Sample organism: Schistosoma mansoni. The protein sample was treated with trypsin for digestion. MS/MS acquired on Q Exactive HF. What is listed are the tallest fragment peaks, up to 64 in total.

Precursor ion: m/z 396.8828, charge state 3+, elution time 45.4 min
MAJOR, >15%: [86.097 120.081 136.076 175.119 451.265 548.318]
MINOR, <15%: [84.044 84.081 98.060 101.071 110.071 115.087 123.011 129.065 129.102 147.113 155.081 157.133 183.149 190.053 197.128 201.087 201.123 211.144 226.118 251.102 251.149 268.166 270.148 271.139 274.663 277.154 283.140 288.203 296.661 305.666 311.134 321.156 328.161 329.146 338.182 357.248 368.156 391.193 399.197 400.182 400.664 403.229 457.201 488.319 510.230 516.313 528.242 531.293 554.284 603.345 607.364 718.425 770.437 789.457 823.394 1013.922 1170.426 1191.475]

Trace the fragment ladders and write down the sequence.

Neutral precursor mass: 1187.627 Da, from m/z 396.8828 at charge 3+.

Series: y; read from: C-terminus; start: water plus a proton (19.018):
y1 175.119: +156.101 = R
y2 338.182: +163.063 = Y
y3 451.265: +113.083 = L/I
y4 548.318: +97.053 = P
y6 718.425: +170.107 = perhaps A + V, or G + L/I (order unknown)
y7 789.457: +71.032 = A
End of the y ladder to MH+: 399.18 = a stretch of undetermined residues

Reading from the N-terminal end, the b series starts at a proton (1.007):
b ion 129.065: +128.058 = perhaps Q, or A + G (order unknown)
b ion 271.139: +142.074 = a mass that would fit A + A
b ion 400.182: +129.043 = E
b ion 528.242: +128.060 = perhaps Q, or A + G (order unknown)

Across the two ladders, b 528.242 to the complement of y 718.425: 57.03 = G
Across the two ladders, b 528.242 to the complement of y 548.318: 113.08 = L/I

These steps get as far as [gap 128.058][gap 142.074]EAGLPLYR, leaving the gaps open. L is written for L/I.

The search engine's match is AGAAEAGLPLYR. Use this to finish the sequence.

AG weighs 128.059, for the gap of 128.058.
AA weighs 142.074, for the gap of 142.074.
Peptide mass: 1187.630 Da (calculated).

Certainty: high
Fragment matches: 175.119: y1, 338.182: y2, 451.265: y3, 548.318: y4, 274.663: y4^2+, 718.425: y6, 789.457: y7, 129.065: b2, 271.139: b4, 400.182: b5, 528.242: b7, 321.156: y2-NH3, 531.293: y4-NH3, 510.230: b7-H2O, 101.071: a2, 183.149: LP-CO internal, 201.087: AE internal, 211.144: LP internal, 268.166: GLP internal, 277.154: LY internal, 329.146: GAAE internal, 84.044: imm. E-H2O, 86.097: imm. L/I, 136.076: imm. Y